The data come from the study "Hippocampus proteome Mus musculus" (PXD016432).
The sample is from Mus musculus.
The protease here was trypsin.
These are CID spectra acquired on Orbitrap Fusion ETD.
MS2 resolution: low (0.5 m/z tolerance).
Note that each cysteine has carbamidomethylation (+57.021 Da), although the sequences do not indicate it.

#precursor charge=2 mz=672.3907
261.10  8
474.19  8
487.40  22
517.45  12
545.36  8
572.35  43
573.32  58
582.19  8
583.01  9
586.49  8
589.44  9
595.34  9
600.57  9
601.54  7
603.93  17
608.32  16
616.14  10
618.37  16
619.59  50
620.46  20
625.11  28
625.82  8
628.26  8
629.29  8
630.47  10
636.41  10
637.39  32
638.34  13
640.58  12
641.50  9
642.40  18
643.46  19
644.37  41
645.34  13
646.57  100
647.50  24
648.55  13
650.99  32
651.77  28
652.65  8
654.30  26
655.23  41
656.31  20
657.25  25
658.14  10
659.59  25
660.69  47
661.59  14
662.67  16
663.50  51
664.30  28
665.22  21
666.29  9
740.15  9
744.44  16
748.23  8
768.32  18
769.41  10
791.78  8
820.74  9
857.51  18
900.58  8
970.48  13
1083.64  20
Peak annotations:
- precursor-H2O^2, 663.50
- y4, 487.40
- b10, 1083.64
- b8, 857.51
- b7, 744.44
- b9, 970.48
- y5, 600.57
- b6-NH3, 628.26
- y2, 261.10
- y8, 900.58
Suggested sequence: [Carbamyl]-AVMVSNVLLINK (confidence 35%)